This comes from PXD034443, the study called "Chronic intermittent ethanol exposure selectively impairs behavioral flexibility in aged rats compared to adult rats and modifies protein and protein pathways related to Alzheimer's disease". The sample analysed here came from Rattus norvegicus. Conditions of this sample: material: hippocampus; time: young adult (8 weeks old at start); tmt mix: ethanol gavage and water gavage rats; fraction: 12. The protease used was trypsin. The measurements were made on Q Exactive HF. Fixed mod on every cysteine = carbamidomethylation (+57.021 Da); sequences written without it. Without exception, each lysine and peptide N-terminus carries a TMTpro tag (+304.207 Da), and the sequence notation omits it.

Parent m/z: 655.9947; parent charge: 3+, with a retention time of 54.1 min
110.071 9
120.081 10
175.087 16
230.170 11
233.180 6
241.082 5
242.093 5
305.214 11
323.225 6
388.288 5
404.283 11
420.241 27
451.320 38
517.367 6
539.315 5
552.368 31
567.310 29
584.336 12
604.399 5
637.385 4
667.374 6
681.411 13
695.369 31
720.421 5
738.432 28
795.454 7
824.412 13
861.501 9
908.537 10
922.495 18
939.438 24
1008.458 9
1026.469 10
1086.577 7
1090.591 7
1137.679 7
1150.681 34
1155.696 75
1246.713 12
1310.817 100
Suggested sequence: DFQEDSW[Oxidation]GETK
ID confidence: 90%
Mods: oxidation on W7 | Mass error: +0.5 ppm | Matched intensity: 46% | Order taken from the database: none
Matched peaks:
110.071 9 ?
120.081 10 immonium F
175.087 16 ?
230.170 11 ?
233.180 6 ?
241.082 5 ?
242.093 5 ?
305.214 11 cleaved tag
323.225 6 ?
388.288 5 ?
404.283 11 ?
420.241 27 b1
451.320 38 y1
517.367 6 ?
539.315 5 a2
552.368 31 y2
567.310 29 b2
584.336 12 ?
604.399 5 ?
637.385 4 ?
667.374 6 a3
681.411 13 y3
695.369 31 b3
720.421 5 y4-H2O
738.432 28 y4
795.454 7 ?
824.412 13 b4
861.501 9 ?
908.537 10 ?
922.495 18 y5-H2O
939.438 24 b5
1008.458 9 b6-H2O
1026.469 10 b6
1086.577 7 ?
1090.591 7 ?
1137.679 7 ?
1150.681 34 ?
1155.696 75 ?
1246.713 12 ?
1310.817 100 ?